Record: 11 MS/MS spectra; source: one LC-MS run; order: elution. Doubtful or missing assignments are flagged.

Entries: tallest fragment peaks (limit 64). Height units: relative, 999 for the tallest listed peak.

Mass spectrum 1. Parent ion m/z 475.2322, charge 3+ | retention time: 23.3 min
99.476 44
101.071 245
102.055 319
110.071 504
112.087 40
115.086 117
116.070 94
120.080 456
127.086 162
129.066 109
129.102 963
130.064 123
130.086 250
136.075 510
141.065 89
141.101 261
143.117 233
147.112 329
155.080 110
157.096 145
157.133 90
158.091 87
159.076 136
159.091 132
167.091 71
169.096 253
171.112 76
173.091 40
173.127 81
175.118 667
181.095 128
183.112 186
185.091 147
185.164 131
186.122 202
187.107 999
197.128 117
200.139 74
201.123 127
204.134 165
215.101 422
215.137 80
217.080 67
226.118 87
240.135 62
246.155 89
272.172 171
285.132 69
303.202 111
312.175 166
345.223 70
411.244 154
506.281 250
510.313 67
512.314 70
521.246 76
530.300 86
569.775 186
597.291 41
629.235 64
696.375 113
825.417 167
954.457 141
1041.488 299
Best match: DVAPSEEE[+57.0215]VVHR (70%); alternatively anything else (30%)
Assigned peaks:
99.476 44 none
101.071 245 none
102.055 319 imm(E)
110.071 504 imm(H)
112.087 40 imm(R-NH3)
115.086 117 none
116.070 94 none
120.080 456 none
127.086 162 none
129.066 109 none
129.102 963 none
130.064 123 none
130.086 250 none
136.075 510 none
141.065 89 none
141.101 261 none
143.117 233 none
147.112 329 none
155.080 110 none
157.096 145 none
157.133 90 none
158.091 87 y1-NH3+
159.076 136 none
159.091 132 none
167.091 71 none
169.096 253 none
171.112 76 none
173.091 40 none
173.127 81 none
175.118 667 y1+
181.095 128 none
183.112 186 none
185.091 147 none
185.164 131 none
186.122 202 none
187.107 999 a2+
197.128 117 none
200.139 74 none
201.123 127 none
204.134 165 none
215.101 422 b2+
215.137 80 none
217.080 67 none
226.118 87 none
240.135 62 none
246.155 89 none
272.172 171 none
285.132 69 none
303.202 111 none
312.175 166 y2+
345.223 70 none
411.244 154 y3+
506.281 250 none
510.313 67 y4+
512.314 70 none
521.246 76 y8++
530.300 86 none
569.775 186 y9++
597.291 41 none
629.235 64 internal-PSEEE[+57.0215]
696.375 113 y5+
825.417 167 y6+
954.457 141 y7+
1041.488 299 y8+

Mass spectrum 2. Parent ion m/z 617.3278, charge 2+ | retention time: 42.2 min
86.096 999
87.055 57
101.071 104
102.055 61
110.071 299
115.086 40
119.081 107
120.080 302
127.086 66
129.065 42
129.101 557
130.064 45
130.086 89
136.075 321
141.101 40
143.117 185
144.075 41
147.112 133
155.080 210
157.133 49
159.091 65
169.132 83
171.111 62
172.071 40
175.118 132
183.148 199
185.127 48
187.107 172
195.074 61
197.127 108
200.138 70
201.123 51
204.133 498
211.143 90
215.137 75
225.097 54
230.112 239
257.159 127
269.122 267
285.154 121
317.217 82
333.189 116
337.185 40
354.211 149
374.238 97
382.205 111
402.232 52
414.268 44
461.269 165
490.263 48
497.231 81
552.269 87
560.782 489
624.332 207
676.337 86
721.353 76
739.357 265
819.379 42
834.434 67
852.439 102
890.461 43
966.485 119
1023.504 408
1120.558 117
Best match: unassigned

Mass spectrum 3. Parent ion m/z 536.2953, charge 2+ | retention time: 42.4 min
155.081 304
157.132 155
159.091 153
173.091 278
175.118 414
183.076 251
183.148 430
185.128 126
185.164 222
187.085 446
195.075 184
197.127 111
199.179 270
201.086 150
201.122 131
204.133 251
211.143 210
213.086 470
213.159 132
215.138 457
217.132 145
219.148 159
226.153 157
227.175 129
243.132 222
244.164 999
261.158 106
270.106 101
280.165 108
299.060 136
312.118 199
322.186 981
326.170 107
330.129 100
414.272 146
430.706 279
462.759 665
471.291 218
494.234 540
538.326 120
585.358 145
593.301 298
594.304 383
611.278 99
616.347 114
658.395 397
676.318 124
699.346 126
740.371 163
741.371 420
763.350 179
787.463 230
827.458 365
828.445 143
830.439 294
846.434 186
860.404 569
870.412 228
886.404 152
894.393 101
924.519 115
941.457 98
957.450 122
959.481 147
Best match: FPGD[+57.0215]IAPGLK (35%); alternatively anything else (65%)
Assigned peaks:
155.081 304 none
157.132 155 none
159.091 153 none
173.091 278 none
175.118 414 none
183.076 251 none
183.148 430 none
185.128 126 none
185.164 222 none
187.085 446 none
195.075 184 none
197.127 111 none
199.179 270 none
201.086 150 none
201.122 131 none
204.133 251 none
211.143 210 none
213.086 470 none
213.159 132 none
215.138 457 none
217.132 145 a2+
219.148 159 none
226.153 157 none
227.175 129 none
243.132 222 none
244.164 999 none
261.158 106 none
270.106 101 none
280.165 108 none
299.060 136 none
312.118 199 none
322.186 981 none
326.170 107 none
330.129 100 none
414.272 146 y4+
430.706 279 none
462.759 665 y9++
471.291 218 none
494.234 540 none
538.326 120 none
585.358 145 none
593.301 298 none
594.304 383 none
611.278 99 none
616.347 114 none
658.395 397 none
676.318 124 none
699.346 126 none
740.371 163 none
741.371 420 none
763.350 179 none
787.463 230 none
827.458 365 y8+
828.445 143 none
830.439 294 none
846.434 186 none
860.404 569 none
870.412 228 none
886.404 152 none
894.393 101 none
924.519 115 y9+
941.457 98 none
957.450 122 none
959.481 147 none

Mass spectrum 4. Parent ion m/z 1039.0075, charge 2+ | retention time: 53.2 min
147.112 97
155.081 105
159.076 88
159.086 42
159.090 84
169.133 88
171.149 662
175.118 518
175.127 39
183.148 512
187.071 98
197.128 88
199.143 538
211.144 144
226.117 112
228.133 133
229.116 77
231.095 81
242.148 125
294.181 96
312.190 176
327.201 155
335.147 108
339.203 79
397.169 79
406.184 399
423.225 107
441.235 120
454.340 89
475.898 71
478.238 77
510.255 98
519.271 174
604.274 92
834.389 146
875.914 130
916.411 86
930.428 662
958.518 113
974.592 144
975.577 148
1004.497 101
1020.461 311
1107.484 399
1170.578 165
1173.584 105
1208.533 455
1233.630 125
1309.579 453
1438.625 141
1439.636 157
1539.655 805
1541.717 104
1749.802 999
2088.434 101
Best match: VVQPITETTSGEWEIAC[+57.0215]R as its M+1 isotope (99%)
Mods: carbamidomethylation on C17
Elemental formula: C89H142N24O31S
Theoretical neutral mass: 2074.9994 Da
Assigned peaks:
147.112 97 none
155.081 105 none
159.076 88 internal-GE-CO
159.086 42 none
159.090 84 imm(W)
169.133 88 none
171.149 662 a2+
175.118 518 y1+
175.127 39 none
183.148 512 internal-PI-CO
187.071 98 internal-GE
197.128 88 none
199.143 538 b2+
211.144 144 internal-PI
226.117 112 internal-QP
228.133 133 internal-VQ
229.116 77 none
231.095 81 internal-TE
242.148 125 none
294.181 96 internal-PIT-H2O
312.190 176 internal-PIT
327.201 155 b3+
335.147 108 y2+
339.203 79 internal-QPI
397.169 79 none
406.184 399 y3+
423.225 107 none
441.235 120 internal-PITE
454.340 89 none
475.898 71 none
478.238 77 none
510.255 98 none
519.271 174 y4+
604.274 92 none
834.389 146 y6+
875.914 130 none
916.411 86 none
930.428 662 y16-H2O++
958.518 113 none
974.592 144 none
975.577 148 none
1004.497 101 none
1020.461 311 y8+
1107.484 399 y9+
1170.578 165 none
1173.584 105 none
1208.533 455 y10+
1233.630 125 none
1309.579 453 y11+
1438.625 141 y12+
1439.636 157 y12+ M+1
1539.655 805 y13+
1541.717 104 none
1749.802 999 y15+
2088.434 101 none

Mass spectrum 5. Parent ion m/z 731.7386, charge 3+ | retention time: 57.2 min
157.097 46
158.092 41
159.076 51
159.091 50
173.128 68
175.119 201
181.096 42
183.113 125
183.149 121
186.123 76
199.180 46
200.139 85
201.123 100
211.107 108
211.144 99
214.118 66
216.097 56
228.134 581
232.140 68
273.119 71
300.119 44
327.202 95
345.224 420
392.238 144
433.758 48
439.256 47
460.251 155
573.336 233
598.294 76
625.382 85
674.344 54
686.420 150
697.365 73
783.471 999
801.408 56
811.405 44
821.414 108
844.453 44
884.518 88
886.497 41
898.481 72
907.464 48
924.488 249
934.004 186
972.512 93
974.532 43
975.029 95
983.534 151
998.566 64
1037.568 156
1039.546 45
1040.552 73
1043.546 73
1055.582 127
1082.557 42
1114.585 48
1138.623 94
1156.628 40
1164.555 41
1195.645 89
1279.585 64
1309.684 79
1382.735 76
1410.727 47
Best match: LNVAARPSDLTGNTPLLDLGR (99%)
Mods: none
Elemental formula: C94H161N29O31
Theoretical neutral mass: 2192.1913 Da
Assigned peaks:
157.097 46 none
158.092 41 y1-NH3+
159.076 51 internal-TG
159.091 50 none
173.128 68 none
175.119 201 y1+
181.096 42 none
183.113 125 none
183.149 121 internal-PL-CO
186.123 76 internal-NV-CO
199.180 46 none
200.139 85 a2+
201.123 100 none
211.107 108 b2-NH3+
211.144 99 internal-PL
214.118 66 internal-NV
216.097 56 internal-NT
228.134 581 b2+
232.140 68 y2+
273.119 71 internal-TGN
300.119 44 internal-PSD
327.202 95 b3+
345.224 420 y3+
392.238 144 y7++
433.758 48 y8-H2O++
439.256 47 internal-PLLD
460.251 155 y4+
573.336 233 y5+
598.294 76 none
625.382 85 b6+
674.344 54 none
686.420 150 y6+
697.365 73 none
783.471 999 y7+
801.408 56 none
811.405 44 none
821.414 108 none
844.453 44 none
884.518 88 y8+
886.497 41 none
898.481 72 y17++
907.464 48 b9-NH3+
924.488 249 b9+
934.004 186 y18++
972.512 93 none
974.532 43 y19-H2O++
975.029 95 y19-NH3++
983.534 151 y19++
998.566 64 y9+
1037.568 156 b10+
1039.546 45 none
1040.552 73 y20++
1043.546 73 none
1055.582 127 y10+
1082.557 42 none
1114.585 48 none
1138.623 94 b11+
1156.628 40 y11+
1164.555 41 none
1195.645 89 b12+
1279.585 64 none
1309.684 79 b13+
1382.735 76 a14+
1410.727 47 b14+

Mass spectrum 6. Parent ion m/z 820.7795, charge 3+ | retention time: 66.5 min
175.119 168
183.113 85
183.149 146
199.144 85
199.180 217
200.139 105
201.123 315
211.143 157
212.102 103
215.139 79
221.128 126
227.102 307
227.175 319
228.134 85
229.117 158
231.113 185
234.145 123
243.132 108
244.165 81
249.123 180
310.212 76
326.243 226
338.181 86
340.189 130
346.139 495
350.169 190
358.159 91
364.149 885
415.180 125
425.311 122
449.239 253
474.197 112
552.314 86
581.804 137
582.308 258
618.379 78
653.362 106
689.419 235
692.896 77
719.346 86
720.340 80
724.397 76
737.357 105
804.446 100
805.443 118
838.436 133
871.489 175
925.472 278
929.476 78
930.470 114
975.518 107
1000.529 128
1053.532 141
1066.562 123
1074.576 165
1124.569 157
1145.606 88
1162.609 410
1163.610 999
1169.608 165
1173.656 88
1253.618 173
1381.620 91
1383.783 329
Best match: LIVVVGNDPLSVEAQSNATTLYR as its M+1 isotope (98%)
Mods: none
Elemental formula: C108H179N29O36
Theoretical neutral mass: 2458.3068 Da
Assigned peaks:
175.119 168 y1+
183.113 85 none
183.149 146 none
199.144 85 none
199.180 217 a2+
200.139 105 none
201.123 315 none
211.143 157 none
212.102 103 none
215.139 79 none
221.128 126 none
227.102 307 none
227.175 319 b2+
228.134 85 none
229.117 158 none
231.113 185 none
234.145 123 none
243.132 108 none
244.165 81 none
249.123 180 none
310.212 76 none
326.243 226 b3+
338.181 86 y2+
340.189 130 none
346.139 495 none
350.169 190 none
358.159 91 none
364.149 885 none
415.180 125 none
425.311 122 b4+
449.239 253 none
474.197 112 none
552.314 86 y4+
581.804 137 none
582.308 258 none
618.379 78 none
653.362 106 y5+
689.419 235 none
692.896 77 none
719.346 86 none
720.340 80 none
724.397 76 y6+
737.357 105 none
804.446 100 none
805.443 118 none
838.436 133 y7+
871.489 175 none
925.472 278 y8+
929.476 78 none
930.470 114 none
975.518 107 none
1000.529 128 none
1053.532 141 y9+
1066.562 123 none
1074.576 165 none
1124.569 157 y10+
1145.606 88 none
1162.609 410 none
1163.610 999 none
1169.608 165 none
1173.656 88 none
1253.618 173 y11+
1381.620 91 none
1383.783 329 none

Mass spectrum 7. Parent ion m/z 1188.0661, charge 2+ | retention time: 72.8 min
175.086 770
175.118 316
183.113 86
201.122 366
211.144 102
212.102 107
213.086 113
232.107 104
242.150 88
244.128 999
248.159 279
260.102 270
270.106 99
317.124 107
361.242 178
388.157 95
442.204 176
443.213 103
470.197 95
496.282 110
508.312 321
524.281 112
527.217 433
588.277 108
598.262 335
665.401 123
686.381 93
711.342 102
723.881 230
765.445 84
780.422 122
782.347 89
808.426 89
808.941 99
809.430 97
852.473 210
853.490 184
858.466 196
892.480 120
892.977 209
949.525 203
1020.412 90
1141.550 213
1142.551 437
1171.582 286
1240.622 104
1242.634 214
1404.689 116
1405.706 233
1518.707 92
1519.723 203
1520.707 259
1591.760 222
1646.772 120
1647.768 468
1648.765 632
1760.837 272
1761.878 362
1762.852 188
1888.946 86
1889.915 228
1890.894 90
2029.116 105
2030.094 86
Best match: EVGW[+15.9949]GALGADYVC[+57.0215]ESTGVFLTK (35%); alternatively anything else (65%)
Assigned peaks:
175.086 770 none
175.118 316 none
183.113 86 none
201.122 366 a2+
211.144 102 none
212.102 107 none
213.086 113 none
232.107 104 none
242.150 88 internal-GAL
244.128 999 none
248.159 279 y2+
260.102 270 none
270.106 99 none
317.124 107 internal-GW[+15.9949]G
361.242 178 y3+
388.157 95 internal-GW[+15.9949]GA
442.204 176 none
443.213 103 none
470.197 95 b4-H2O+
496.282 110 none
508.312 321 y4+
524.281 112 none
527.217 433 b5-H2O+
588.277 108 none
598.262 335 b6-H2O+
665.401 123 none
686.381 93 none
711.342 102 b7-H2O+
723.881 230 none
765.445 84 y7+
780.422 122 none
782.347 89 none
808.426 89 none
808.941 99 none
809.430 97 none
852.473 210 y8+
853.490 184 none
858.466 196 none
892.480 120 none
892.977 209 none
949.525 203 none
1020.412 90 none
1141.550 213 y10+
1142.551 437 none
1171.582 286 none
1240.622 104 y11+
1242.634 214 none
1404.689 116 none
1405.706 233 none
1518.707 92 y13+
1519.723 203 none
1520.707 259 none
1591.760 222 none
1646.772 120 y15+
1647.768 468 none
1648.765 632 none
1760.837 272 none
1761.878 362 none
1762.852 188 none
1888.946 86 none
1889.915 228 none
1890.894 90 none
2029.116 105 none
2030.094 86 none

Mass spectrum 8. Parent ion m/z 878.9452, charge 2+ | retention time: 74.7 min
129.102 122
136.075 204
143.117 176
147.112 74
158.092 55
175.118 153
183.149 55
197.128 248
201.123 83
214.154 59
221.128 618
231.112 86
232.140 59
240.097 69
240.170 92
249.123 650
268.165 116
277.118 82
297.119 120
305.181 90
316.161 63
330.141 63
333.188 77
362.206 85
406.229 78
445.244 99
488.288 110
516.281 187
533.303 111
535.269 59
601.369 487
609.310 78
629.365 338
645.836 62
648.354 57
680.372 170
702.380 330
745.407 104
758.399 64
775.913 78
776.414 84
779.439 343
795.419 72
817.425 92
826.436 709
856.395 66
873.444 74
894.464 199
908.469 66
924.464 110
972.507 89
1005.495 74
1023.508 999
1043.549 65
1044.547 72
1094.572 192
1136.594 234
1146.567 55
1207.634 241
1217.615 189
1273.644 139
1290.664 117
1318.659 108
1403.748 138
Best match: EFADSLGIEFLETSAK (90%)
Mods: none
Elemental formula: C79H121N17O28
Theoretical neutral mass: 1755.8567 Da
Assigned peaks:
129.102 122 y1-H2O+
136.075 204 none
143.117 176 none
147.112 74 y1+
158.092 55 none
175.118 153 none
183.149 55 none
197.128 248 none
201.123 83 y2-NH3+
214.154 59 none
221.128 618 none
231.112 86 none
232.140 59 none
240.097 69 none
240.170 92 none
249.123 650 a2+
268.165 116 none
277.118 82 b2+
297.119 120 none
305.181 90 y3+
316.161 63 none
330.141 63 b3-H2O+
333.188 77 none
362.206 85 none
406.229 78 y4+
445.244 99 none
488.288 110 none
516.281 187 none
533.303 111 none
535.269 59 y5+
601.369 487 none
609.310 78 none
629.365 338 none
645.836 62 none
648.354 57 y6+
680.372 170 none
702.380 330 none
745.407 104 none
758.399 64 none
775.913 78 none
776.414 84 none
779.439 343 none
795.419 72 y7+
817.425 92 none
826.436 709 none
856.395 66 none
873.444 74 none
894.464 199 none
908.469 66 none
924.464 110 y8+
972.507 89 none
1005.495 74 none
1023.508 999 none
1043.549 65 none
1044.547 72 none
1094.572 192 y10+
1136.594 234 none
1146.567 55 none
1207.634 241 none
1217.615 189 none
1273.644 139 none
1290.664 117 none
1318.659 108 none
1403.748 138 none

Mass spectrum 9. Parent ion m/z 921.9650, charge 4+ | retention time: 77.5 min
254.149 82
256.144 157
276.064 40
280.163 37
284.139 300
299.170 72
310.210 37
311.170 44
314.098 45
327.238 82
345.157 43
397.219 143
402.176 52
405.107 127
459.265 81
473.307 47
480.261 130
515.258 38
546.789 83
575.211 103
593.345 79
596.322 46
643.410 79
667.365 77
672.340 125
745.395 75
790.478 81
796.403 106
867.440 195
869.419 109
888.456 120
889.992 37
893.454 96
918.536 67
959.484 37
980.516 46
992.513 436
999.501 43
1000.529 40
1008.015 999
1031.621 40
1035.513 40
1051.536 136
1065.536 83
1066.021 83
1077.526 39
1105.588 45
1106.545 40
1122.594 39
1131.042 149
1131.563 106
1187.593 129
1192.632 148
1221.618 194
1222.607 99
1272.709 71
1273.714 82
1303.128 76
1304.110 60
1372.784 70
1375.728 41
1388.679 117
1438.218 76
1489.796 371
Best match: GE[+14.0157]PWLTIVGLC[+57.0215]AIMDPPRPEC[+57.0215]VQAIAEAHGAGVR (35%); alternatively anything else (65%)
Assigned peaks:
254.149 82 none
256.144 157 none
276.064 40 none
280.163 37 none
284.139 300 none
299.170 72 internal-VQA
310.210 37 none
311.170 44 none
314.098 45 none
327.238 82 none
345.157 43 internal-LC[+57.0215]A
397.219 143 internal-PWL
402.176 52 internal-GLC[+57.0215]A
405.107 127 none
459.265 81 y5+
473.307 47 none
480.261 130 none
515.258 38 none
546.789 83 none
575.211 103 none
593.345 79 none
596.322 46 y6+
643.410 79 none
667.365 77 y7+
672.340 125 y19+++
745.395 75 none
790.478 81 none
796.403 106 y8+
867.440 195 y9+
869.419 109 none
888.456 120 none
889.992 37 none
893.454 96 none
918.536 67 none
959.484 37 y18++
980.516 46 y10+
992.513 436 none
999.501 43 y19-NH3++
1000.529 40 none
1008.015 999 y19++
1031.621 40 none
1035.513 40 none
1051.536 136 none
1065.536 83 y20++
1066.021 83 none
1077.526 39 none
1105.588 45 none
1106.545 40 none
1122.594 39 none
1131.042 149 y21++
1131.563 106 none
1187.593 129 y22++
1192.632 148 none
1221.618 194 none
1222.607 99 b11-H2O+
1272.709 71 none
1273.714 82 none
1303.128 76 y24++
1304.110 60 none
1372.784 70 none
1375.728 41 none
1388.679 117 none
1438.218 76 none
1489.796 371 none

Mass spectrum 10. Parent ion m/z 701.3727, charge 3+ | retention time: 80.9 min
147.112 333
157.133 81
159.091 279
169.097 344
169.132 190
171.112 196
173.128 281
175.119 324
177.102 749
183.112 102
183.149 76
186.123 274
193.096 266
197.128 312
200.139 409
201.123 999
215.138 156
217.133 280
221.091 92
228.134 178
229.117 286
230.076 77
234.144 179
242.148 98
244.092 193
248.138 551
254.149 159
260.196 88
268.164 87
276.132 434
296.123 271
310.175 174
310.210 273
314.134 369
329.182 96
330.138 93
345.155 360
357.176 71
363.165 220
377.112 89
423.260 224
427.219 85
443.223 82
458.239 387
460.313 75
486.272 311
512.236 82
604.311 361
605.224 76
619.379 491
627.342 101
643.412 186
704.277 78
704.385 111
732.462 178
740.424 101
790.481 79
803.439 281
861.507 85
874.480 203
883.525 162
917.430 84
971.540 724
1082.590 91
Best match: [+57.0215]-FASIQPTDLTPAVEDLLSK (75%); alternatively anything else (25%)
Assigned peaks:
147.112 333 y1+
157.133 81 none
159.091 279 none
169.097 344 none
169.132 190 none
171.112 196 none
173.128 281 none
175.119 324 none
177.102 749 a1+
183.112 102 none
183.149 76 none
186.123 274 none
193.096 266 none
197.128 312 none
200.139 409 none
201.123 999 none
215.138 156 none
217.133 280 none
221.091 92 none
228.134 178 none
229.117 286 none
230.076 77 none
234.144 179 y2+
242.148 98 none
244.092 193 none
248.138 551 a2+
254.149 159 none
260.196 88 none
268.164 87 internal-PAV
276.132 434 b2+
296.123 271 internal-PTD-H2O
310.175 174 none
310.210 273 none
314.134 369 internal-PTD
329.182 96 internal-SIQ
330.138 93 none
345.155 360 b3-H2O+
357.176 71 none
363.165 220 b3+
377.112 89 none
423.260 224 none
427.219 85 internal-PTDL
443.223 82 none
458.239 387 b4-H2O+
460.313 75 y4+
486.272 311 y9++
512.236 82 internal-PAVED
604.311 361 b5+
605.224 76 none
619.379 491 none
627.342 101 none
643.412 186 none
704.277 78 none
704.385 111 y6+
732.462 178 none
740.424 101 none
790.481 79 none
803.439 281 y7+
861.507 85 none
874.480 203 y8+
883.525 162 none
917.430 84 b8+
971.540 724 y9+
1082.590 91 none

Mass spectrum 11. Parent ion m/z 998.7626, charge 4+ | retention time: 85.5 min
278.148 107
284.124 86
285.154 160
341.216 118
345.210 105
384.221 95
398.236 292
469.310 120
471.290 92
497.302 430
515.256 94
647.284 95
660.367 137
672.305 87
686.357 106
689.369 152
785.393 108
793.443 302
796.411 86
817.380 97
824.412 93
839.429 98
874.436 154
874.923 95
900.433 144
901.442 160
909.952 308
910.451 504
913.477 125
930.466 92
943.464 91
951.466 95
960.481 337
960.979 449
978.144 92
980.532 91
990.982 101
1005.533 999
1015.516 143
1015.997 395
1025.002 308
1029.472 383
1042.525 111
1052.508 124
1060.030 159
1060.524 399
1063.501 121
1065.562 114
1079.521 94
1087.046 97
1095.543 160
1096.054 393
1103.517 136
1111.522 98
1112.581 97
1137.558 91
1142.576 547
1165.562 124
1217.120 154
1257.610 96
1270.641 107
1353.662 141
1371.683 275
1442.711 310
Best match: VIQGVYPGVTTSELDELAAQTAASFATQHPDYSILAAR as its M+1 isotope (90%)
Mods: none
Elemental formula: C177H276N46O59
Theoretical neutral mass: 3990.0011 Da
Assigned peaks:
278.148 107 none
284.124 86 none
285.154 160 internal-QGV
341.216 118 b3+
345.210 105 none
384.221 95 internal-LAAQ
398.236 292 b4+
469.310 120 a5+
471.290 92 none
497.302 430 b5+
515.256 94 none
647.284 95 none
660.367 137 b6+
672.305 87 none
686.357 106 y12++
689.369 152 none
785.393 108 none
793.443 302 y7+
796.411 86 none
817.380 97 none
824.412 93 none
839.429 98 none
874.436 154 y16++
874.923 95 none
900.433 144 none
901.442 160 y17-NH3++
909.952 308 y17++
910.451 504 y17++ M+1
913.477 125 none
930.466 92 y26+++
943.464 91 none
951.466 95 y18-H2O++
960.481 337 y18++
960.979 449 y18++ M+1
978.144 92 none
980.532 91 none
990.982 101 none
1005.533 999 y9+
1015.516 143 y19-H2O++
1015.997 395 y19-NH3++
1025.002 308 none
1029.472 383 none
1042.525 111 none
1052.508 124 none
1060.030 159 y20++
1060.524 399 y20++ M+1
1063.501 121 none
1065.562 114 none
1079.521 94 none
1087.046 97 y21-NH3++
1095.543 160 y21++
1096.054 393 y21++ M+1
1103.517 136 none
1111.522 98 none
1112.581 97 none
1137.558 91 none
1142.576 547 y10+
1165.562 124 y33+++
1217.120 154 none
1257.610 96 none
1270.641 107 y11+
1353.662 141 y12-H2O+
1371.683 275 y12+
1442.711 310 y13+

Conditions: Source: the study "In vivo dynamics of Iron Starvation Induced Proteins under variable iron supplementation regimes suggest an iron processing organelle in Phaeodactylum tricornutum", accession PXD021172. The sample derives from Phaeodactylum tricornutum. The sample: material: cells. Digestion protease: trypsin. These spectra were measured on Q Exactive Plus.